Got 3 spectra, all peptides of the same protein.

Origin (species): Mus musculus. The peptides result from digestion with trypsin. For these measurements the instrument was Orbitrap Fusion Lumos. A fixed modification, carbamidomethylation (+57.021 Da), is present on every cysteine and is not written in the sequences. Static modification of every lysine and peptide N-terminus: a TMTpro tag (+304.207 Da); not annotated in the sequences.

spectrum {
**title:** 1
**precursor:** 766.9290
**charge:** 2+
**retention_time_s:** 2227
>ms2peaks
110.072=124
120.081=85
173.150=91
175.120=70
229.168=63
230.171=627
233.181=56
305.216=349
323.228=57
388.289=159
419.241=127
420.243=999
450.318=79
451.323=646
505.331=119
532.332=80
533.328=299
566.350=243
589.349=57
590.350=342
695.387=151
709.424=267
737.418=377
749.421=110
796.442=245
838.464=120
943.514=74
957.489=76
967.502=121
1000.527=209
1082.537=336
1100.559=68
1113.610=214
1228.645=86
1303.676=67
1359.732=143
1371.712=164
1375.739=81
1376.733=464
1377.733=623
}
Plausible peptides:
  DLGFTEDK, high, 99%
Assigned peaks:
immonium F 120.081
tag ion 305.216
b1 420.243
y1 451.323
a2 505.331
b2 533.328
y2 566.350
b3 590.350
y3 695.387
a4 709.424
b4 737.418
y4 796.442
b5 838.464
y5 943.514
b6 967.502
y6 1000.527
b7 1082.537
y7 1113.610

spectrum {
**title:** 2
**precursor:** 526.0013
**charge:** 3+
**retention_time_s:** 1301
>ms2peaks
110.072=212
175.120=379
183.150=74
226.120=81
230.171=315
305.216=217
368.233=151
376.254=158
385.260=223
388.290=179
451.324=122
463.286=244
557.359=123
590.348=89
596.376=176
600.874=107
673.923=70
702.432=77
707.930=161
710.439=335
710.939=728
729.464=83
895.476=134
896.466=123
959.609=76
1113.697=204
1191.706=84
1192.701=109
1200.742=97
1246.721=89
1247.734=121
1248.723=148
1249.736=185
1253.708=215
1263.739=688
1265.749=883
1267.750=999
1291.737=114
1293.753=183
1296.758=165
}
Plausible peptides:
  ASPQAKPLR, high, 99%
Assigned peaks:
y1 175.120
tag ion 305.216
y3-NH3 368.233
b1 376.254
y3 385.260
b2 463.286
y7++ 557.359
b6++ 596.376
y8++ 600.874
internal PQAK 729.464
y7 1113.697
y8 1200.742

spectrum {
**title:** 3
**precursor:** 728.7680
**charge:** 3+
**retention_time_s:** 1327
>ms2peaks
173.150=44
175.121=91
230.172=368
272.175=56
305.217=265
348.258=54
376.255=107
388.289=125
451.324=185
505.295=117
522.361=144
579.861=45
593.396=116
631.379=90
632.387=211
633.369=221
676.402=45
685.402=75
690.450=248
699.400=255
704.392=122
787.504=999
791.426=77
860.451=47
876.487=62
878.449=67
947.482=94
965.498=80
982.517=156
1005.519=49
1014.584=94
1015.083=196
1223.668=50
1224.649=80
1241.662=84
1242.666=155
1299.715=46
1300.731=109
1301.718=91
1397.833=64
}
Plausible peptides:
  AEQASSSKPPAAK, high, 99%
Assigned peaks:
tag ion 305.217
a1 348.258
b1 376.255
y1 451.324
b2 505.295
y2 522.361
y3 593.396
a4 676.402
y4 690.450
b8++ 699.400
b4 704.392
y5 787.504
b5 791.426
b6-H2O 860.451
b6 878.449
b7-H2O 947.482
b7 965.498

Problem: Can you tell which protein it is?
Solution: Protein bassoon (Bsn, O88737).